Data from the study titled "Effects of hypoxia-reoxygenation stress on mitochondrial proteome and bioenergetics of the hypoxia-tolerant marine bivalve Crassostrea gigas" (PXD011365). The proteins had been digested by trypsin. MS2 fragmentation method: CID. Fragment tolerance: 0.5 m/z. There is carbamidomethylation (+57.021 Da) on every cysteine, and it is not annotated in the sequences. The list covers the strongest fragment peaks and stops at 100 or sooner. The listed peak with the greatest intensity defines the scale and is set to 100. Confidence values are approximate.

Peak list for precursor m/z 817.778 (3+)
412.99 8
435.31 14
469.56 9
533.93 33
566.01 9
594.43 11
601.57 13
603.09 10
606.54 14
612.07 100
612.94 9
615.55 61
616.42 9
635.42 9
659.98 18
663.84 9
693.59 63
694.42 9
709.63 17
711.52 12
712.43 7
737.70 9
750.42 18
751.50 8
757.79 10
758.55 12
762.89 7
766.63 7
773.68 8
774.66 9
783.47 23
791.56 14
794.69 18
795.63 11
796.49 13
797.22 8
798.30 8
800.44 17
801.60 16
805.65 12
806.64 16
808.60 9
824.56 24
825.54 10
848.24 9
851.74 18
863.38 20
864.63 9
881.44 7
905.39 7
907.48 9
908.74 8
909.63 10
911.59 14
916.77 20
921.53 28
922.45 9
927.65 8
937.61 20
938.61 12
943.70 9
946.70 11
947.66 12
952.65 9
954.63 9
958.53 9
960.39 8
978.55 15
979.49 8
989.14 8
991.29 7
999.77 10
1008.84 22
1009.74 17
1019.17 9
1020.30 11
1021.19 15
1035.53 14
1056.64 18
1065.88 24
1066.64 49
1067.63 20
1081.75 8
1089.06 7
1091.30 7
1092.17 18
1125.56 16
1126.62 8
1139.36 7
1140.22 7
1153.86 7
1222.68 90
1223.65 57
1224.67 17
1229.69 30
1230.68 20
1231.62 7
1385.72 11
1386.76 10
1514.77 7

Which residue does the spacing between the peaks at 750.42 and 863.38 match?
Difference 112.96, in line with leucine or isoleucine (L/I) (residue mass 113.08).

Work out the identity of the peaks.
435.31 is y3, 635.42 is y5, 750.42 is y6, 863.38 is y7, 978.55 is y8, 1125.56 is y9, 1222.68 is y10, 612.07 is y10^2, 1385.72 is y11, 693.59 is y11^2, 1514.77 is y12, 757.79 is y12^2, 711.52 is b7, 824.56 is b8, 412.99 is b8^2, 937.61 is b9, 1066.64 is b10, 533.93 is b10^2, 1229.69 is b11, 615.55 is b11^2, 663.84 is b12^2, 737.70 is b13^2, 851.74 is b15^2, 952.65 is b17^2, 1065.88 is b19^2, 1139.36 is b20^2, 796.49 is a8, 712.43 is b7+i, 751.50 is y6+i, 825.54 is b8+i, 938.61 is b9+i, 979.49 is y8+i, 1067.63 is b10+i, 1126.62 is y9+i, 1223.65 is y10+i, 1230.68 is b11+i, 1386.76 is y11+i

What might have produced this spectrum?
VRVPTTGIIEYPFDLDSIIFR (very strong, 99%)

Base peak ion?
m/z 612.07 is due to y10^2, that is, the last 10 residues (PFDLDSIIFR), charge 2+.